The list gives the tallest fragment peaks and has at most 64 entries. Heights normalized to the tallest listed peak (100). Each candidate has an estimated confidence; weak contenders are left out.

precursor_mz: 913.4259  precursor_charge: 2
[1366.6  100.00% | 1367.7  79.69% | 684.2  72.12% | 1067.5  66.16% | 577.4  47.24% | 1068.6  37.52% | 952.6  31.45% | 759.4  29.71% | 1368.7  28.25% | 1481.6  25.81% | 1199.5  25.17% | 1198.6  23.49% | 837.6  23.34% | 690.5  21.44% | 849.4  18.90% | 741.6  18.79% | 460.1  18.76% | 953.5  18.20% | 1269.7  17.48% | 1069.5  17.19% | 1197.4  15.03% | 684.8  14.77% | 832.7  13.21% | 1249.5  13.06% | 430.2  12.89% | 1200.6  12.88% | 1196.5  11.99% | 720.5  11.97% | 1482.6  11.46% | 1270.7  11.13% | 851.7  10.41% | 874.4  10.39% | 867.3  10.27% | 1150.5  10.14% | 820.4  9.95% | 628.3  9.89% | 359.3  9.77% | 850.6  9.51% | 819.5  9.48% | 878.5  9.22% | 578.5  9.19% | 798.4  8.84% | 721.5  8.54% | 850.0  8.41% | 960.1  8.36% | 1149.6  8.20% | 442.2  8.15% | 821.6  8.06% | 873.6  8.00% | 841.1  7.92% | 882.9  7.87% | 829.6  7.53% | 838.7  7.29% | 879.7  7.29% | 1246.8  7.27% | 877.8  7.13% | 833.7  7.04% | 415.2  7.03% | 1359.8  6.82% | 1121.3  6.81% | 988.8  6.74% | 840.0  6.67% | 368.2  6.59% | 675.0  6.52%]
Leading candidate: GSAEDPAMDDFIFALAR
Estimated confidence: 99%
Next best: none found
Molecular formula: C80H120N20O27S; Theoretical neutral mass: 1824.8352 Da; Matched intensity: 67%; Backbone bonds with an ion: 11 of 16; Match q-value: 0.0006; Species: Trypanosoma cruzi; Neutral mass: 1824.837 Da; Stretches of unproven order: G1-E4, L15-R17
Fragment ions: y12+ (1366.6), y12+ M+1 (1367.7), y12++ (684.2), y9+ (1067.5), y5+ (577.4), y9+ M+1 (1068.6), y8+ (952.6), b8+ (759.4), y13+ (1481.6), y10+ (1198.6), y7+ (837.6), y6+ (690.5), y13++ (741.6), b5+ (460.1), y8+ M+1 (953.5), y11+ (1269.7), b12+ (1249.5), y4+ (430.2), y13+ M+1 (1482.6), y11+ M+1 (1270.7), b9+ (874.4), y7-NH3+ (820.4), b7+ (628.3), y3+ (359.3), y7-H2O+ (819.5), y5+ M+1 (578.5), b5-H2O+ (442.2), y7+ M+1 (838.7), y12-H2O++ (675.0)

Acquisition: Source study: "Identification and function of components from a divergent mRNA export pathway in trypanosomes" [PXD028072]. The biological source of the sample is Trypanosoma cruzi Dm28c. Experimental condition: strain: Dm28c; treatment: pull-down bait TcSub2. The protein sample was treated with trypsin for digestion. Acquisition instrument: LTQ Orbitrap XL ETD. Fragment masses are of low resolution, good to about 0.5 m/z.